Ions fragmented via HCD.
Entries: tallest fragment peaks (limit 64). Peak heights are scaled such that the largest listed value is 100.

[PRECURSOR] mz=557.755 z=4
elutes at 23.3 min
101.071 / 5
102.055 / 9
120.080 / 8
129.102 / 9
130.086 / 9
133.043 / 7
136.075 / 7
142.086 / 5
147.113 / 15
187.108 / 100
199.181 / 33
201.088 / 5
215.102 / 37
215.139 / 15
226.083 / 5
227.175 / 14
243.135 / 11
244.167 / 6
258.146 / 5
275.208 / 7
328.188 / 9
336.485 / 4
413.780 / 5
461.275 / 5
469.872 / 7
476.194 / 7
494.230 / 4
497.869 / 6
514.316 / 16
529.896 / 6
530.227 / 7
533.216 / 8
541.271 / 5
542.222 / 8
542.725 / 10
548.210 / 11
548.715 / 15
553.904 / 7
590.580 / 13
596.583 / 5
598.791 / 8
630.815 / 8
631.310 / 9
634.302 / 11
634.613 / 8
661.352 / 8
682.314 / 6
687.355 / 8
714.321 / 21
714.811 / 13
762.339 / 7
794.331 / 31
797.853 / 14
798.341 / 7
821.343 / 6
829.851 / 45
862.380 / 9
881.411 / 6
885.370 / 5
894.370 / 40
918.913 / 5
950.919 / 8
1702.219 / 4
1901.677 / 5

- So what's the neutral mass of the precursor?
  2226.991 Da, from (m/z − 1.00728) × 4.

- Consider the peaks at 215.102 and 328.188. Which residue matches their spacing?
  Peak-to-peak difference 113.086; matches leucine or isoleucine (L/I), residue mass 113.084.

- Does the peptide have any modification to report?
  Yes: carbamidomethylation on C7, carbamidomethylation on C8 and oxidation on M14.

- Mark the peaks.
    147.113 y1 +K
  541.271 y9++
  598.791 y10++ +D
  634.302 y11++ +A
  714.321 y12++ +C(+57.02)
  794.331 y13++ +C(+57.02)
  529.896 y13+++
  829.851 y14++ +A
  894.370 y15++ +E
  596.583 y15+++
  950.919 y16++ +L
  215.102 b2 +DV
  328.188 b3 +L
  129.102 y1-H2O
  130.086 y1-NH3
  258.146 y2-NH3
  682.314 y12-CH4SO++
  762.339 y13-CH4SO++
  797.853 y14-CH4SO++
  821.343 y14-NH3++
  862.380 y15-CH4SO++
  885.370 y15-H2O++
  918.913 y16-CH4SO++
  187.108 a2
  199.181 LL-CO internal
  201.088 EA internal
  215.139 LE-CO internal
  227.175 LL internal
  243.135 LE internal
  101.071 imm Q
  102.055 imm E
  133.043 imm C(cam)
  530.227 y13+++ M+1

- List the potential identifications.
  DVLLEAC(+57.02)C(+57.02)ADGHRM(+15.99)ATHQK, probability 0.99

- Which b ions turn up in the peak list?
  b2 and b3.

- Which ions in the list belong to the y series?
  y1, y9, y10, y11, y12, y13, y14, y15 and y16.

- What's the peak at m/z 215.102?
  The peak at m/z 215.102 belongs to b2, i.e. the first 2 residues (DV), charge 1+.

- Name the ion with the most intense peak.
  m/z 187.108 is identified as a2, representing the first 2 residues (DV), charge 1+, minus CO.